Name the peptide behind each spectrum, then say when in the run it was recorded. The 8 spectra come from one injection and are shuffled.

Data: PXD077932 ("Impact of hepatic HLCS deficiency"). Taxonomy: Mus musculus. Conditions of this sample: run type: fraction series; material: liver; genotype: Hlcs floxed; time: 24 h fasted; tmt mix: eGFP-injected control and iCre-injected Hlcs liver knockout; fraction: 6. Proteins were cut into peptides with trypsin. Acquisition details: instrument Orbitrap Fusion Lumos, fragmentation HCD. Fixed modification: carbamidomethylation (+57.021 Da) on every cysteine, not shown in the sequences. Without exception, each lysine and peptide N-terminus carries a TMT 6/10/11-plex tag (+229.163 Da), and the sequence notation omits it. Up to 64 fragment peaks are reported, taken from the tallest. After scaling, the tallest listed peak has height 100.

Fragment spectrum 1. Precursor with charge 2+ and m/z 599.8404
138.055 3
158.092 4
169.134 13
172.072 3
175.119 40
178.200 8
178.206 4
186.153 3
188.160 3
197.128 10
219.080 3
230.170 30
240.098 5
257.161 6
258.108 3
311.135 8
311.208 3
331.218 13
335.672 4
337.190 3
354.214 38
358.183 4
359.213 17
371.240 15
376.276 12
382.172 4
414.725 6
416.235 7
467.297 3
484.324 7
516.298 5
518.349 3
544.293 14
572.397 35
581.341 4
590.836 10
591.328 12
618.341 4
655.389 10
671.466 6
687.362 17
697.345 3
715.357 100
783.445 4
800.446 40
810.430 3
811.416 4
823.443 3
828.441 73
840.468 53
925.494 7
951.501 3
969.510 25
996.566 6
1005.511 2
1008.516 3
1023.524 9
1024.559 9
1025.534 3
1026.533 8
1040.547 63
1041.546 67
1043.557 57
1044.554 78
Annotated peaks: 175.119 is y1; 371.240 is y3; 484.324 is y4; 655.389 is y6; 783.445 is y7; 840.468 is y8; 359.213 is b1; 416.235 is b2; 544.293 is b3; 715.357 is b5; 828.441 is b6; 925.494 is b7; 1024.559 is b8; 158.092 is y1-NH3; 257.161 is y2-NH3; 354.214 is y3-NH3; 467.297 is y4-NH3; 581.341 is y5-NH3; 823.443 is y8-NH3; 697.345 is b5-H2O; 810.430 is b6-H2O; 811.416 is b6-NH3; 331.218 is a1; 516.298 is a3; 687.362 is a5; 800.446 is a6; 996.566 is a8; 590.836 is prec-H2O(2+); 591.328 is prec-NH3(2+); 169.134 is int PV-CO; 172.072 is int GN; 197.128 is int PV; 230.170 is intact tag
Proposed peptide: EGQGNLPVR
Estimated probability: 0.99
Could also be: none
RT (min): 28.4

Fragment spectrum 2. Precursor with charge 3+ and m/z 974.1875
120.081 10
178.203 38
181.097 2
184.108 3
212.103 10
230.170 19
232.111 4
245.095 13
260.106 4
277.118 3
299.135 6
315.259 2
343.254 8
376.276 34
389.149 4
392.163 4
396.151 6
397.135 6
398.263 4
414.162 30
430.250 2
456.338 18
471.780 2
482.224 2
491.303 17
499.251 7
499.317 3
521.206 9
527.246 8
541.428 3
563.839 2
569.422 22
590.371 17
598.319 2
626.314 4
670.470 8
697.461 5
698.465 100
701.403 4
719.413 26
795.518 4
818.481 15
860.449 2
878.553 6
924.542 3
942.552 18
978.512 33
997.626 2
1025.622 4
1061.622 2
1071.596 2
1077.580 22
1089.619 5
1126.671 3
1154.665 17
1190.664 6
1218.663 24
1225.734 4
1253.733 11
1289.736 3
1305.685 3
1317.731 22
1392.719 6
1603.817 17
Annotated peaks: 376.276 is y1; 491.303 is y2; 590.371 is y3; 719.413 is y4; 818.481 is y5; 978.512 is y6; 1077.580 is y7; 1190.664 is y8; 1305.685 is y9; 1392.719 is y10; 1603.817 is y12; 343.254 is b1; 456.338 is b2; 569.422 is b3; 698.465 is b4; 795.518 is b5; 942.552 is b6; 1089.619 is b7; 1218.663 is b8; 1317.731 is b9; 701.403 is y4-H2O; 878.553 is b6-CH4SO; 924.542 is b6-H2O; 1025.622 is b7-CH4SO; 1154.665 is b8-CH4SO; 1253.733 is b9-CH4SO; 315.259 is a1; 541.428 is a3; 670.470 is a4; 1061.622 is a7; 1289.736 is a9; 184.108 is int PN-CO; 212.103 is int PN; 232.111 is int VC-CO; 245.095 is int PM(ox); 260.106 is int VC; 277.118 is int FE; 299.135 is int PNS; 389.149 is int CVE; 392.163 is int PM(ox)F; 414.162 is int PNSD; 521.206 is int EPM(ox)F; 527.246 is int PNSDI; 626.314 is int PNSDIV; 120.081 is F immonium; 230.170 is intact tag
Proposed peptide: LLLEPM(ox)FEVPNSDIVCVEVDK
Estimated probability: 0.99
Could also be: none
RT (min): 74.0

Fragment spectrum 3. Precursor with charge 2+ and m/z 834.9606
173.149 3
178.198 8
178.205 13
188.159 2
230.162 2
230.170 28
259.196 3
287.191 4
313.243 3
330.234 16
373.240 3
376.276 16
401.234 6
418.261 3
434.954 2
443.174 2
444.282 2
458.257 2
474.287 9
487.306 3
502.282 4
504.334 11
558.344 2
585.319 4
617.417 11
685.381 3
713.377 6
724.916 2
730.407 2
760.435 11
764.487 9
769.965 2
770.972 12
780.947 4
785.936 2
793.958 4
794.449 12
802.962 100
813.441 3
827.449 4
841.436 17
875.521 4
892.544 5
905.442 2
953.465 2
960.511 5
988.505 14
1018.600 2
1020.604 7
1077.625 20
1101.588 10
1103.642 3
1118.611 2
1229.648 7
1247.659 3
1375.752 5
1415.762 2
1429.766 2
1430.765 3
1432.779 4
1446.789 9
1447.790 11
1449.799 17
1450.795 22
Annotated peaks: 376.276 is y1; 504.334 is y2; 617.417 is y3; 764.487 is y4; 892.544 is y5; 1020.604 is y6; 287.191 is b1; 401.234 is b2; 502.282 is b3; 905.442 is b6; 487.306 is y2-NH3; 875.521 is y5-NH3; 1103.642 is y7-CH4SO; 585.319 is b4-CH4SO; 713.377 is b5-CH4SO; 841.436 is b6-CH4SO; 988.505 is b7-CH4SO; 1101.588 is b8-CH4SO; 1229.648 is b9-CH4SO; 259.196 is a1; 373.240 is a2; 474.287 is a3; 802.962 is prec-CH4SO(2+); 230.170 is intact tag
Proposed peptide: GNTM(ox)QQFLQK
Estimated probability: 0.99
Could also be: none
RT (min): 44.7

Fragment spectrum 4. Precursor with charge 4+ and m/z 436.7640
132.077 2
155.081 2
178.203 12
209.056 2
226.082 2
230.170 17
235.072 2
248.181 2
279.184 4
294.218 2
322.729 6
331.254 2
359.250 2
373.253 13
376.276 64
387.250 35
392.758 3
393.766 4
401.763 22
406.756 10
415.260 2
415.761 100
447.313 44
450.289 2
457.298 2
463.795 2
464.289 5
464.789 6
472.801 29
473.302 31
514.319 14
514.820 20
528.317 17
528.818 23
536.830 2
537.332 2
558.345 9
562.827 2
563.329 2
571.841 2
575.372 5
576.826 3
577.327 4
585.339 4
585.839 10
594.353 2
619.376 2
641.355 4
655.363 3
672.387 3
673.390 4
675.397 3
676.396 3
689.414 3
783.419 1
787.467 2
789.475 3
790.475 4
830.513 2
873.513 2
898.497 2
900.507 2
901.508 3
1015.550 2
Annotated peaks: 376.276 is y1; 447.313 is y2; 575.372 is y3; 689.414 is y4; 294.218 is b1(2+); 322.729 is b2(2+); 387.250 is b3(2+); 830.513 is b4; 415.761 is b4(2+); 464.289 is b5(2+); 528.317 is b6(2+); 585.339 is b7(2+); 359.250 is y1-NH3; 558.345 is y3-NH3; 672.387 is y4-NH3; 406.756 is b4-H2O(2+); 576.826 is b7-NH3(2+); 155.081 is int GP; 230.170 is intact tag; 464.789 is b5(2+)+i; 577.327 is b7-NH3(2+)+i
Proposed peptide: KGEGPQNQAK
Estimated probability: 0.99
Could also be: none
RT (min): 22.3

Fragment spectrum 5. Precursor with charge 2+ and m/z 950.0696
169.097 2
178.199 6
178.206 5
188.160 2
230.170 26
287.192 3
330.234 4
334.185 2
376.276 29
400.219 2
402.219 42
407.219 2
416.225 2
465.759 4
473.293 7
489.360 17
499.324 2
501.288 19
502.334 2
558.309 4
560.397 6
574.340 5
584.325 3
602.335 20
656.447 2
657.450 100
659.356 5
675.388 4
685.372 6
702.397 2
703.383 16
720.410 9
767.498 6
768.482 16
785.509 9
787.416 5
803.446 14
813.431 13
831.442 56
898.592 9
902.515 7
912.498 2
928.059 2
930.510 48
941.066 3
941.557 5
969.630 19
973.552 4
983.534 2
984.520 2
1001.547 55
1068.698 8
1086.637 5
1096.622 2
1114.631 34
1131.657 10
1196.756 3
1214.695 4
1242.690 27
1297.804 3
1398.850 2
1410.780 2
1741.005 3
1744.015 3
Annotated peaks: 376.276 is y1; 489.360 is y2; 560.397 is y3; 657.450 is y4; 785.509 is y5; 898.592 is y6; 969.630 is y7; 1068.698 is y8; 1196.756 is y9; 1297.804 is y10; 1398.850 is y11; 287.192 is b1; 402.219 is b2; 501.288 is b3; 602.335 is b4; 703.383 is b5; 831.442 is b6; 930.510 is b7; 1001.547 is b8; 1114.631 is b9; 1242.690 is b10; 1410.780 is b12; 768.482 is y5-NH3; 584.325 is b4-H2O; 685.372 is b5-H2O; 813.431 is b6-H2O; 912.498 is b7-H2O; 983.534 is b8-H2O; 984.520 is b8-NH3; 1096.622 is b9-H2O; 473.293 is a3; 574.340 is a4; 675.388 is a5; 803.446 is a6; 902.515 is a7; 973.552 is a8; 1086.637 is a9; 1214.695 is a10; 941.066 is prec-H2O(2+); 941.557 is prec-NH3(2+); 169.097 is int PA; 400.219 is int TQVA; 230.170 is intact tag
Proposed peptide: GDVTTQVALQPALK
Estimated probability: 0.99
Could also be: none
RT (min): 56.6

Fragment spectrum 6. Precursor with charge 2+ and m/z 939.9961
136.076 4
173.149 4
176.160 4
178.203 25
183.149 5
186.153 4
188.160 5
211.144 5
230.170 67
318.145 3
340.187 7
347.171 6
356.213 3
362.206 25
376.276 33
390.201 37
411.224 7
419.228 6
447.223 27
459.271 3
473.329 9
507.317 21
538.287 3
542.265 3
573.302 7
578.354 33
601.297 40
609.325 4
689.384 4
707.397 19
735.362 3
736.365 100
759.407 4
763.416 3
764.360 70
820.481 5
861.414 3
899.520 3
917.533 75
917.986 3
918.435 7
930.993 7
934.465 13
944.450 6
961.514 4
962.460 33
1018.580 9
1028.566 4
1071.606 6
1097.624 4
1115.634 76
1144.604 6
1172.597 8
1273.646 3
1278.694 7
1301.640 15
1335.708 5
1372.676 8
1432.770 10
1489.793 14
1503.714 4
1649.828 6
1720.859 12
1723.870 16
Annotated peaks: 376.276 is y1; 507.317 is y2; 578.354 is y3; 707.397 is y4; 820.481 is y5; 917.533 is y6; 459.271 is y6(2+); 1018.580 is y7; 1115.634 is y8; 1278.694 is y9; 1335.708 is y10; 1432.770 is y11; 1489.793 is y12; 390.201 is b1; 447.223 is b2; 601.297 is b4; 764.360 is b5; 861.414 is b6; 962.460 is b7; 1172.597 is b9; 1301.640 is b10; 1372.676 is b11; 1503.714 is b12; 689.384 is y4-H2O; 899.520 is y6-H2O; 1097.624 is y8-H2O; 944.450 is b7-H2O; 362.206 is a1; 419.228 is a2; 573.302 is a4; 736.365 is a5; 934.465 is a7; 1144.604 is a9; 1273.646 is a10; 930.993 is prec-H2O(2+); 183.149 is int PL-CO; 211.144 is int PL; 318.145 is int PGY; 340.187 is int PLE; 411.224 is int PLEA; 538.287 is int PTPLE; 542.265 is int PLEAM; 609.325 is int PTPLEA; 136.076 is Y immonium; 230.170 is intact tag
Proposed peptide: CGPGYPTPLEAMK
Estimated probability: 0.99
Could also be: none
RT (min): 59.2

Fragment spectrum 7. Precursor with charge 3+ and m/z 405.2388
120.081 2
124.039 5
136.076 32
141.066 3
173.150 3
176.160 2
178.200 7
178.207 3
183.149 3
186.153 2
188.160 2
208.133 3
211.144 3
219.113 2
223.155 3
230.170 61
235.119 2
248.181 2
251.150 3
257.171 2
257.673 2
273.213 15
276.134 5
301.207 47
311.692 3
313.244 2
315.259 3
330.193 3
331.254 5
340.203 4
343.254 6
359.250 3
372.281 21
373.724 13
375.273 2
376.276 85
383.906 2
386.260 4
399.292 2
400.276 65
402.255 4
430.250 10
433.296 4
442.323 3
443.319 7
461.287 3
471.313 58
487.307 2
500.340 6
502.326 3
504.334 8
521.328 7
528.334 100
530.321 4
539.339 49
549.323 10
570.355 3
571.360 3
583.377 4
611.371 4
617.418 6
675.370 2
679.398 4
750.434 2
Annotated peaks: 376.276 is y1; 539.339 is y2; 301.207 is b1; 400.276 is b2; 471.313 is b3; 528.334 is b4; 675.370 is b5; 359.250 is y1-NH3; 521.328 is y2-H2O; 679.398 is y4-CH4SO; 750.434 is y5-CH4SO; 611.371 is b5-CH4SO; 273.213 is a1; 372.281 is a2; 443.319 is a3; 500.340 is a4; 383.906 is prec-CH4SO(3+); 136.076 is Y immonium; 230.170 is intact tag
Proposed peptide: AVAGM(ox)YK
Estimated probability: 0.99
Could also be: none
RT (min): 33.0

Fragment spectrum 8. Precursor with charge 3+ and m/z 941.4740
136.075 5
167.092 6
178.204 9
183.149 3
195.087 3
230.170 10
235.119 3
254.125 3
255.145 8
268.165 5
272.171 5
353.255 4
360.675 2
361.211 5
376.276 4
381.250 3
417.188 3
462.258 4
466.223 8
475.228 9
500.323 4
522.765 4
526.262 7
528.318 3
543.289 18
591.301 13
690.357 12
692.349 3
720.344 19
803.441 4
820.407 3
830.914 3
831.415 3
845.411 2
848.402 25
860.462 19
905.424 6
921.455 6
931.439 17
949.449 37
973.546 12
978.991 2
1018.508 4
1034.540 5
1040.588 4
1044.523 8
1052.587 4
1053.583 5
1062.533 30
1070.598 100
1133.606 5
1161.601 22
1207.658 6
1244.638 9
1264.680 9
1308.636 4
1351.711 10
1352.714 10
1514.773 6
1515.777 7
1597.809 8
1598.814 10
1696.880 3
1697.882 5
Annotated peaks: 272.171 is y2; 543.289 is y5; 690.357 is y6; 803.441 is y7; 860.462 is y8; 973.546 is y9; 1070.598 is y10; 1207.658 is y11; 1264.680 is y12; 1351.711 is y13; 1514.773 is y14; 831.415 is y15(2+); 361.211 is b1; 462.258 is b2; 591.301 is b3; 720.344 is b4; 848.402 is b5; 949.449 is b6; 1062.533 is b7; 1161.601 is b8; 1308.636 is b9; 255.145 is y2-NH3; 526.262 is y5-NH3; 1052.587 is y10-H2O; 1597.809 is y15-CH4SO; 1696.880 is y16-CH4SO; 931.439 is b6-H2O; 1044.523 is b7-H2O; 1244.638 is b9-CH4SO; 692.349 is a4; 820.407 is a5; 921.455 is a6; 1034.540 is a7; 1133.606 is a8; 167.092 is int GH-CO; 195.087 is int GH; 235.119 is int HP; 268.165 is int PLG; 381.250 is int PLGL; 528.318 is int PLGLF; 136.075 is Y immonium; 230.170 is intact tag; 1352.714 is y13+i; 1515.777 is y14+i; 1598.814 is y15-CH4SO+i; 1697.882 is y16-CH4SO+i
Proposed peptide: MTEEQTLVM(ox)YSGHPLGLFPSSPR
Estimated probability: 0.99
Could also be: none
RT (min): 65.1